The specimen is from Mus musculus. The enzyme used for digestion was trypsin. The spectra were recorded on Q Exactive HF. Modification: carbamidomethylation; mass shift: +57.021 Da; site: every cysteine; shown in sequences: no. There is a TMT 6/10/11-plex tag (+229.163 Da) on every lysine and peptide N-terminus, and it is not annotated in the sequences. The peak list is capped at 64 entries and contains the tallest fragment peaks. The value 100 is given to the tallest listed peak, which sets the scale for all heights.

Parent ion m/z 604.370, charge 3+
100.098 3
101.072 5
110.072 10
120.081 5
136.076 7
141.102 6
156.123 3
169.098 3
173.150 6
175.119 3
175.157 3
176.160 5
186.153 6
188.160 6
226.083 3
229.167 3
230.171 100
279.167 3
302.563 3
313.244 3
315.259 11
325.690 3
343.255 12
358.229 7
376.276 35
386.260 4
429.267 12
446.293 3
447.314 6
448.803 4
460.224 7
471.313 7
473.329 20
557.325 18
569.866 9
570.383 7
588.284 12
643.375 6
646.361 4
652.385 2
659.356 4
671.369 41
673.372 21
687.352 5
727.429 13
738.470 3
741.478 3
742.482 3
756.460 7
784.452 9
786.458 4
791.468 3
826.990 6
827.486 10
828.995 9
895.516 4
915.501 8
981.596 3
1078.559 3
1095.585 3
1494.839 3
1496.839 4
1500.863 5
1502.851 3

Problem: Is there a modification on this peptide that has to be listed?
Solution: None to report.

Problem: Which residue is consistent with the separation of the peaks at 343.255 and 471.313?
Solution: Subtraction gives 128.058, which matches the residue mass of glutamine (Q) (128.059).

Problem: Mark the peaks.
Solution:
101.072 → imm. Q
136.076 → imm. Y
230.171 → tag ion
315.259 → a1
343.255 → b1
376.276 → y1
448.803 → y3 2+
471.313 → b2
569.866 → y5 2+
673.372 → b4
786.458 → b5
915.501 → b6
1078.559 → b7

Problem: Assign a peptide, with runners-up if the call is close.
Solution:
  LQSDLEYKK (prob. 99%)